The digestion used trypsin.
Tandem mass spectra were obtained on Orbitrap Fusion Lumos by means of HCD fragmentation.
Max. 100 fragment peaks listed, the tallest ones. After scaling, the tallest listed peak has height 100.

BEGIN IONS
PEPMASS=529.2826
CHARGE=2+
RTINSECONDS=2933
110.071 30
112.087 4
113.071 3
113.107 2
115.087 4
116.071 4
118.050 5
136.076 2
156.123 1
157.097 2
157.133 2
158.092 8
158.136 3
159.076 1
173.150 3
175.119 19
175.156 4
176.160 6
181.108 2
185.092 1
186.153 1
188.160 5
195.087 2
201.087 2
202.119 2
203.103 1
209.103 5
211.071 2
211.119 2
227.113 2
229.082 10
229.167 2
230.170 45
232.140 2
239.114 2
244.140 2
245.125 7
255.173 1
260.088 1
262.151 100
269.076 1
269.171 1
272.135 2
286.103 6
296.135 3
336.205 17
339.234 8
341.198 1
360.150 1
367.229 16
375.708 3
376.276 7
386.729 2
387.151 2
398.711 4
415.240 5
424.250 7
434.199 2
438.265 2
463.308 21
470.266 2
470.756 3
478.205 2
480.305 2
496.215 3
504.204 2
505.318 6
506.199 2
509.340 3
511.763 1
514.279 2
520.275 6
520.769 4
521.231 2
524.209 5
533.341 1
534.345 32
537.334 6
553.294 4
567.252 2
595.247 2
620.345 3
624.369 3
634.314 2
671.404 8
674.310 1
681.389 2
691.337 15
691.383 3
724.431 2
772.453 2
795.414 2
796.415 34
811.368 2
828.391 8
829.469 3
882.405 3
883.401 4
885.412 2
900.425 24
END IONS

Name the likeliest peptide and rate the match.
(tmt)-HGLSGDSR (0.99)

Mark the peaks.
110.07 [H immonium], 112.09 [R-NH3 immonium], 158.09 [y1-NH3], 175.12 [y1], 230.17 [cleaved tag], 244.14 [y2-H2O], 245.13 [y2-NH3], 260.09 [internal SGD], 262.15 [y2], 339.23 [a1], 341.20 [b5^2], 360.15 [y3-NH3], 367.23 [b1], 398.71 [b6^2], 424.25 [b2], 434.20 [y4], 504.20 [y5-NH3], 509.34 [a3], 520.28 [p-H2O^2], 520.77 [p-NH3^2], 521.23 [y5], 537.33 [b3], 624.37 [b4], 634.31 [y6], 674.31 [y7-NH3], 681.39 [b5], 691.34 [y7], 796.42 [b6]

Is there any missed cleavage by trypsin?
No missed sites.

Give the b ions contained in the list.
b1, b2, b3, b4, b5 and b6.

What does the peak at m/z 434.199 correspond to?
m/z 434.199 is identified as y4, representing the last 4 residues (GDSR), charge 1+.